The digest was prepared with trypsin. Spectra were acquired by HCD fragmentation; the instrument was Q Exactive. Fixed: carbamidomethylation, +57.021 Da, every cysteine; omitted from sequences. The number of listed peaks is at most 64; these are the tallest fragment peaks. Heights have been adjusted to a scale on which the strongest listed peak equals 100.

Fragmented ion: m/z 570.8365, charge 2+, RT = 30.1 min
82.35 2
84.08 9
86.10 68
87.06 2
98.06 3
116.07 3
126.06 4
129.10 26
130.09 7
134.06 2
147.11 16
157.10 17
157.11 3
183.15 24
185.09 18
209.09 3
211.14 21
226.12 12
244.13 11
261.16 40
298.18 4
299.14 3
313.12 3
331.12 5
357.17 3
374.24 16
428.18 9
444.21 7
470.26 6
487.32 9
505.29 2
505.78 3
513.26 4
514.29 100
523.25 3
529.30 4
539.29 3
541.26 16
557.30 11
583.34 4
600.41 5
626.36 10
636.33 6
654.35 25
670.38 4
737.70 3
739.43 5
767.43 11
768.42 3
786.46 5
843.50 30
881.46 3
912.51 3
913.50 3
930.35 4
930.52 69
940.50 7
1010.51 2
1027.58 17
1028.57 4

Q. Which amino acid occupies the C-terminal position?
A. It is lysine (K).

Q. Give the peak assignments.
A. 147.11: y1+ +K, 261.16: y2+ +N, 374.24: y3+ +I, 487.32: y4+ +L, 600.41: y5+ +L, 786.46: y7+ +GE, 843.50: y8+ +G, 930.52: y9+ +S, 1027.58: y10+ +P, 514.29: y10++, 211.14: b2+ +LP, 298.18: b3+ +S, 541.26: b6+ +GGE, 654.35: b7+ +L, 767.43: b8+ +L, 129.10: y1-H2O+, 130.09: y1-NH3+, 244.13: y2-NH3+, 912.51: y9-H2O+, 913.50: y9-NH3+, 505.29: y10-H2O++, 505.78: y10-NH3++, 523.25: b6-H2O+, 636.33: b7-H2O+, 183.15: a2+, 513.26: a6+, 626.36: a7+, 157.10: internal PS-CO, 185.09: internal PS, 299.14: internal PSGG, 331.12: internal SGGE, 357.17: internal GGEL, 428.18: internal PSGGE, 84.08: K-NH3 immonium, 86.10: L/I immonium, 87.06: N immonium

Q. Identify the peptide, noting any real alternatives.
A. LPSGGELLINK, probability 0.99